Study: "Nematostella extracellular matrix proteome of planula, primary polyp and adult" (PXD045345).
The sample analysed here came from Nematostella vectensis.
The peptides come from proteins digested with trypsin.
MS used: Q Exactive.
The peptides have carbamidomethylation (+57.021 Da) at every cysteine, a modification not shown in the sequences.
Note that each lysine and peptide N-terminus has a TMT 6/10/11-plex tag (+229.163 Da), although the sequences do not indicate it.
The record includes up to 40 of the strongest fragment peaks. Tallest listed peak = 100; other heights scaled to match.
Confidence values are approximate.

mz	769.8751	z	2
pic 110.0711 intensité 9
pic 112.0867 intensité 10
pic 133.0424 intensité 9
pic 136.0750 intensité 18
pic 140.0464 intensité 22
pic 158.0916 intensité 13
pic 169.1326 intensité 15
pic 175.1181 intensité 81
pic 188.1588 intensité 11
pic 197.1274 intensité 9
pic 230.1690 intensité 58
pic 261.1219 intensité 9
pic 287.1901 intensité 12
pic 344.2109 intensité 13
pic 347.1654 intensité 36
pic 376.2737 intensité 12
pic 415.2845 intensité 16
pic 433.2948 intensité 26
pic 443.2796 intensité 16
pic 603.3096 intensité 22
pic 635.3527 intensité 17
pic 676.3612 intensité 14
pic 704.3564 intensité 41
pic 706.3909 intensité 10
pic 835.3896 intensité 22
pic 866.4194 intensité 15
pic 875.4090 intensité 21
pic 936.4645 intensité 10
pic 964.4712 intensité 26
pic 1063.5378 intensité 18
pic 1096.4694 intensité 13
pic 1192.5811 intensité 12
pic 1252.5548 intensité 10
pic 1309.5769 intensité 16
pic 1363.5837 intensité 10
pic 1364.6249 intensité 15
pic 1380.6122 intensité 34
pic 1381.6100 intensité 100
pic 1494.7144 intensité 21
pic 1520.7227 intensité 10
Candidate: GGVCTPYVEGDR
Probability correct: 0.99
PTMs: only the fixed ones; Molecular formula: C62[13C]4H104N17[15N]O22S; Mass error: -2.7 ppm; Matched intensity: 57%; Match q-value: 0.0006; Source protein: Kazal-like domain-containing protein (NEMVEDRAFT_v1g215469, A7SPL6); Taxon: Nematostella vectensis; Residues whose order the peaks leave open: P6-Y7, G10-D11
Peak labels: 175.12 y1, 230.17 whole tag, 704.36 b5, 347.17 y3, 964.47 b7, 835.39 y7, 603.31 b4, 136.08 immonium Y, 1063.54 b8, 443.28 b3, 415.28 a3, 1364.62 b11, 676.36 a5, 1096.47 y9, 158.09 y1-NH3, 344.21 b2, 287.19 b1, 1192.58 b9, 112.09 immonium R-NH3, 1252.55 y11, 133.04 immonium C(cam), 261.12 internal PY